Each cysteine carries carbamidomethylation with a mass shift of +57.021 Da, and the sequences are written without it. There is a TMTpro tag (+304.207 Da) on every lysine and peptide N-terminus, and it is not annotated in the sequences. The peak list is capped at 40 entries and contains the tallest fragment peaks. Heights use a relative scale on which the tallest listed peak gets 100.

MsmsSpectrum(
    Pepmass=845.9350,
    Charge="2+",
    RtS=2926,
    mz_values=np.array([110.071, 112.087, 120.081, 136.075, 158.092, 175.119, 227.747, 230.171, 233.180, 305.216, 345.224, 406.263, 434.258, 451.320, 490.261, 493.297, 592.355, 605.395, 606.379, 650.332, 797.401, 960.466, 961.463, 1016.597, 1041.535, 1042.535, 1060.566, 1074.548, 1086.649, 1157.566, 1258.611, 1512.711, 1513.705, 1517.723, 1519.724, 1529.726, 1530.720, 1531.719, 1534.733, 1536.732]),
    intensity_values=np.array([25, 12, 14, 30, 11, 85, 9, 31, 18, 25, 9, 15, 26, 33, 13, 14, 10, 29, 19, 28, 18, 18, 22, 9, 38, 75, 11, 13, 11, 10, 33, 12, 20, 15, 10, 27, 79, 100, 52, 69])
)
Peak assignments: 175.119: y1 +R; 490.261: y4 +SVE; 1041.535: y8; 434.258: b1 +E; 650.332: b3 +TD; 797.401: b4 +F; 960.466: b5 +Y; 158.092: y1-NH3; 406.263: a1; 112.087: immonium R-NH3; 120.081: immonium F; 136.075: immonium Y; 305.216: tag ion
Proposed peptide: ETDFYLQSVER [99%]
Molecular formula: C69[13C]7H116N16[15N]2O25 | Explained intensity: 30% | Bond coverage: 6 of 10 | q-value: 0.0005 | Order not fixed by the main ion series: T2-D3, L6-Q7, S8-E10

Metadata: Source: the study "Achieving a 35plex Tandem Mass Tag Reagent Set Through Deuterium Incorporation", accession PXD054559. Sample origin: Homo sapiens. Conditions of this sample: material: cells. Enzyme: trypsin. Fragmentation was carried out by HCD.